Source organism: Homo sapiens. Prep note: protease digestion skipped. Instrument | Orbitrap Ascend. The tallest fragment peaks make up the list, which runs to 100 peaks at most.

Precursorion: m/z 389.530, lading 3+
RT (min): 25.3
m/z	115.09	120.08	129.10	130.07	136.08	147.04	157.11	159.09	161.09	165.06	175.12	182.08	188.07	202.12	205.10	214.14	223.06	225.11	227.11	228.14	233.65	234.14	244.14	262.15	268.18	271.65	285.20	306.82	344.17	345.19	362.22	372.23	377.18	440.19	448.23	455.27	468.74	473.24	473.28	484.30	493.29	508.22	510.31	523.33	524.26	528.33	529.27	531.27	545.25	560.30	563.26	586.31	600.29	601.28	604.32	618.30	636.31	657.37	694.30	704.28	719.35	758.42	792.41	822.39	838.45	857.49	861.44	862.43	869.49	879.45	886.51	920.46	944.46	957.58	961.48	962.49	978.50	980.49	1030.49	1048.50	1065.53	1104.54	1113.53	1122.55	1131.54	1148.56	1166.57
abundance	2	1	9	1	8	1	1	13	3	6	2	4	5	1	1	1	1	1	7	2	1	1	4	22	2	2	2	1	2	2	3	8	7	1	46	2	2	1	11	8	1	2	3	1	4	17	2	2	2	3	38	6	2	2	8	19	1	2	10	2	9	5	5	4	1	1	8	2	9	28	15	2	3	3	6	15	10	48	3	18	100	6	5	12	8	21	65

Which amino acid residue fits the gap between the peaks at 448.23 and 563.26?
The peaks are 115.03 apart, matching aspartate (D) with residue mass 115.03.

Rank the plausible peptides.
TSRKMDSRW - 99%

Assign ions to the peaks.
1065.53: y8 | 1166.57: precursor | 448.23: y3 | 563.26: y4 | 1048.50: y8-NH3 | 962.49: b8 | 159.09: W immonium | 473.28: b4 | 978.50: y7 | 694.30: y5 | 719.35: b6 | 604.32: b5 | 372.23: int SRK | 586.31: b5-H2O | 822.39: y6 | 244.14: int SR | 524.26: y8-H2O²⁺ | 161.09: a2 | 455.27: b4-H2O | 344.17: y2-NH3 | 531.27: int RKMD | 345.19: b3 | 285.20: int RK | 228.14: b4-H2O²⁺ | 545.25: y4-H2O | 205.10: y1 | 473.24: b8-NH3²⁺

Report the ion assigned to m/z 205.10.
The ion y1 gives the peak at m/z 205.10; it corresponds to the last residue (W), charge 1+.

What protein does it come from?
Unconventional myosin-If (MYO1F, O00160), residues 322 to 330.

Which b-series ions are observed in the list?
b3, b4, b5, b6 and b8.